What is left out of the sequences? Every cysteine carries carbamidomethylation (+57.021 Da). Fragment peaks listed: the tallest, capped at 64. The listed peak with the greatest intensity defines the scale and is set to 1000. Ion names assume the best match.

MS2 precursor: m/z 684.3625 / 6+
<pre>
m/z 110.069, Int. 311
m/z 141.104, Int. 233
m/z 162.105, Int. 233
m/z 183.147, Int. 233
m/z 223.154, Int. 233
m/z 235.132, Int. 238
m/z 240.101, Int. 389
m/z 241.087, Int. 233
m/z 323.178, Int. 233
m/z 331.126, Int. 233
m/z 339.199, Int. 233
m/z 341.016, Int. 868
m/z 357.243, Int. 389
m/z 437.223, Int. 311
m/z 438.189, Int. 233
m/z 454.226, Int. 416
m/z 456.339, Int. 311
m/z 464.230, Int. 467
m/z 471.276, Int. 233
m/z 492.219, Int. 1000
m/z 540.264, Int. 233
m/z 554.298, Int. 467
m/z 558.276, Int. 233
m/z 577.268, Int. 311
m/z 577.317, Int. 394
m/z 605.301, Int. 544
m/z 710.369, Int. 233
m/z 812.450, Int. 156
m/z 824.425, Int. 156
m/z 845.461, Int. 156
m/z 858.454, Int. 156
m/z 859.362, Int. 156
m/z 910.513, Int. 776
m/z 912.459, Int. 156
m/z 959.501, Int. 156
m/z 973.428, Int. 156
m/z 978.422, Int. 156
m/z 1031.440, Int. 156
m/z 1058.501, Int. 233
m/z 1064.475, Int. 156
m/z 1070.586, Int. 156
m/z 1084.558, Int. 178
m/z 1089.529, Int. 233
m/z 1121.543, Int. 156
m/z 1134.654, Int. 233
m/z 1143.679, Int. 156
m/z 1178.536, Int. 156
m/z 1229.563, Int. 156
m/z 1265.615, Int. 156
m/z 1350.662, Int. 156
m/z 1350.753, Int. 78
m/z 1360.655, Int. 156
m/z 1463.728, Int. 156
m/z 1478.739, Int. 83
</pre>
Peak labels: {"357.24": "y3 +PLK", "812.45": "y14²⁺", "910.51": "y16²⁺ +PV", "331.13": "b3 +NSE", "1178.54": "b10", "1265.62": "b11 +S", "912.46": "b25³⁺", "1134.65": "y10-NH3", "540.26": "b5-NH3", "1360.66": "b12-H2O", "492.22": "int(PAEGH)", "554.30": "int(PNKDV)", "110.07": "immonium H"}
Suggested sequence: NSELIHPWSNSIISVPAEGHIPVQEQSQIPNKDVPLK, 60%
Neutral mass: 4100.131 Da

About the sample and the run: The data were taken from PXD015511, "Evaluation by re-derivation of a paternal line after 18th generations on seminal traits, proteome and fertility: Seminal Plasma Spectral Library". The sample material stems from Oryctolagus cuniculus. Sample conditions: strain: paternal line R; material: seminal plasma; extract: 1D SDS-PAGE gel slices, in-gel trypsin digest. The protease used was trypsin. Spectrometer: TripleTOF 5600.